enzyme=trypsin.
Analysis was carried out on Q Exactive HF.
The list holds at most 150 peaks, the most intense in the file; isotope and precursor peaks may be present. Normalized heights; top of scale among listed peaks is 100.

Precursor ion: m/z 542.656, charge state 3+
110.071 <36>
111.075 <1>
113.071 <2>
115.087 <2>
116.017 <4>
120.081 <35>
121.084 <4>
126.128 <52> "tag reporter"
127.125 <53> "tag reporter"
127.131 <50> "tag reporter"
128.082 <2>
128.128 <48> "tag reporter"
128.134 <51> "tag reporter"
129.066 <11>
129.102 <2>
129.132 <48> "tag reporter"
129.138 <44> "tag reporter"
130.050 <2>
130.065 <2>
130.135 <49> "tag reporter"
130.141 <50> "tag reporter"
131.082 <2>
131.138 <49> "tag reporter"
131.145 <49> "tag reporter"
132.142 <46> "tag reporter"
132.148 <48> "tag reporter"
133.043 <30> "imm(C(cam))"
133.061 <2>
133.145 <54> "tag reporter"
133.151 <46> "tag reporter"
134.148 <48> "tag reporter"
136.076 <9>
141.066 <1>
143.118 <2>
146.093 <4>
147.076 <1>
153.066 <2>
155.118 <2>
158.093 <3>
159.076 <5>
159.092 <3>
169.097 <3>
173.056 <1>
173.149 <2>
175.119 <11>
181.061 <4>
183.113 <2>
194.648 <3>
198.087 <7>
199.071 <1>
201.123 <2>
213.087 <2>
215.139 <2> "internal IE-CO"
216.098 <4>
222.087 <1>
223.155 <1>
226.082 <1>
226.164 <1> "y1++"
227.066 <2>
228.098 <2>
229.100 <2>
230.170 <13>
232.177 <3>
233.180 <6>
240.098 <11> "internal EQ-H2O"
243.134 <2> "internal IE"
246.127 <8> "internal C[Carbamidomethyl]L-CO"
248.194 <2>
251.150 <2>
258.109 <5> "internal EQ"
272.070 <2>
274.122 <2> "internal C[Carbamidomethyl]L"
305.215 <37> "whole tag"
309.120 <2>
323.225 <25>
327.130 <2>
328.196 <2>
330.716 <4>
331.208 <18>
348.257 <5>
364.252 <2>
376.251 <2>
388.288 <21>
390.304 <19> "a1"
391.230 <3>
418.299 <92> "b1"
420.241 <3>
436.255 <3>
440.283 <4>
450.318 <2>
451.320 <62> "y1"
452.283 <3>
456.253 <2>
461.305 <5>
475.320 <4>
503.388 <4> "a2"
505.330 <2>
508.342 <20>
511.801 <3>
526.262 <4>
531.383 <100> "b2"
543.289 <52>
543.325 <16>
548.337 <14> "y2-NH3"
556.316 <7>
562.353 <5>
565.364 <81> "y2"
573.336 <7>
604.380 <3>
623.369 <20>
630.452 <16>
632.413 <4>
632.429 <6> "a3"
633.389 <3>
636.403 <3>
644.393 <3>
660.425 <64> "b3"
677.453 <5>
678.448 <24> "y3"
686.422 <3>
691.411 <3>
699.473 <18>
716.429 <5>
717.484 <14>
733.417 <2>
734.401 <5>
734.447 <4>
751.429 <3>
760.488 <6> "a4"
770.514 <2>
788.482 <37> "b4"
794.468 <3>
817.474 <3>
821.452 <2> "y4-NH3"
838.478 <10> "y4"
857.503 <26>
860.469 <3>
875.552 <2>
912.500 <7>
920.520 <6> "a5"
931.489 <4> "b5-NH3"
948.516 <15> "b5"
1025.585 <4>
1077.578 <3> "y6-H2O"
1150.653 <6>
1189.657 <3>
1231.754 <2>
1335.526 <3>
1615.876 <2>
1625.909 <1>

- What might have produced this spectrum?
  [TMTpro]-IIEQC[Carbamidomethyl]LNK[TMTpro] (0.99)